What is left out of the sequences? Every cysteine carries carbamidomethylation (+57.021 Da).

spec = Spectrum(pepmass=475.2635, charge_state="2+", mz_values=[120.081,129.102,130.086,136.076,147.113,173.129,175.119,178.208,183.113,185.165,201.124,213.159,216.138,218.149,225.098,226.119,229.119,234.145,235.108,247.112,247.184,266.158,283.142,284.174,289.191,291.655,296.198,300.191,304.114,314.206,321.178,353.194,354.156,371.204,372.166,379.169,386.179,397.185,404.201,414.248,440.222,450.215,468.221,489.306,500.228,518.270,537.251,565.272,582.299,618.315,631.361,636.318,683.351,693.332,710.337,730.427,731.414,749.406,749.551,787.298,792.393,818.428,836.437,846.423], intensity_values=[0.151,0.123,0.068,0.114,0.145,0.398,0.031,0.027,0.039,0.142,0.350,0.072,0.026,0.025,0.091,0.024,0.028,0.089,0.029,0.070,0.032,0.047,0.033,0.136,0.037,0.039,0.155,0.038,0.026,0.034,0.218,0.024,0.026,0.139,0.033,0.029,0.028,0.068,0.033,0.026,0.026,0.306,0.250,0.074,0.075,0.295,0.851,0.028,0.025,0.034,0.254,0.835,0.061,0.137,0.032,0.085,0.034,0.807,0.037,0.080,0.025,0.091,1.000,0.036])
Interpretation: LSLVSESSK
Estimated confidence: 99%
Molecular formula: C40H72N10O16
Calculated mass: 948.5128 Da
Error: -0.3 ppm
Share of listed intensity explained: 67%
Cleavages seen: 8 of 8
Protein match: Sorting nexin-7-like (LOC113505560, A0A7E5WV26)
Residues: 453-461
Order taken from the database: none
Fragment annotation: 129.102 is y1-H2O+, 130.086 is y1-NH3+, 147.113 is y1+, 173.129 is a2+, 183.113 is b2-H2O+, 185.165 is internal-LV-CO, 201.124 is b2+, 213.159 is internal-LV, 216.138 is y2-H2O+, 234.145 is y2+, 296.198 is b3-H2O+, 300.191 is internal-SLV, 304.114 is internal-SES, 314.206 is b3+, 321.178 is y3+, 450.215 is y4+, 537.251 is y5+, 618.315 is y6-H2O+, 636.318 is y6+, 749.406 is y7+, 818.428 is y8-H2O+, 836.437 is y8+

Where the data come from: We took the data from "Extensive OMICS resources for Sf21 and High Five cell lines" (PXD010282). Species listed for the study: Spodoptera frugiperda and Trichoplusia ni. Conditions of this sample: strain: High Five; material: cells; extract: tryptic peptides, high pH reversed-phase prefractionated; method: MaxQuant Andromeda peak list, HCD FTMS. Proteolytic enzyme: trypsin. Fragments with a clear isotope pattern were recalculated as singly charged ions.